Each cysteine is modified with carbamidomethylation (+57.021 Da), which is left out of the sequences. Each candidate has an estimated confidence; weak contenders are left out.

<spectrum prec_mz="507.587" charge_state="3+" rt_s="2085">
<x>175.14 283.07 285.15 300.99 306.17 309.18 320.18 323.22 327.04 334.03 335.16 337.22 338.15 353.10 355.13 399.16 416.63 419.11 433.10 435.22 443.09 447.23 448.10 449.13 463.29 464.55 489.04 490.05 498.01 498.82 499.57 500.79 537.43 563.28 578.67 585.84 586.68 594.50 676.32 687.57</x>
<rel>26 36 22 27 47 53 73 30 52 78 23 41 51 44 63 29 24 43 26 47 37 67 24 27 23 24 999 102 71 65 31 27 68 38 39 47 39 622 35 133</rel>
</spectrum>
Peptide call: FWNIFHLQPM(+31.99)R
Posterior probability: 45%
Other contenders: FWNLFHLQPM(+31.99)R, probability 45%
Precursor neutral mass: 1519.739 Da
Fragment assignments for the first candidate:
  175.14 y1
  338.15 y2
  435.22 y3
  563.28 y4
  676.32 y5
  537.43 y8++
  594.50 y9++
  687.57 y10++
  334.03 b2
  306.17 a2

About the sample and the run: The sample is from Arabidopsis thaliana. Cleaved with trypsin. Run on LTQ Orbitrap, fragmented with CID. Low-resolution MS/MS; allow 0.5 m/z on fragment masses.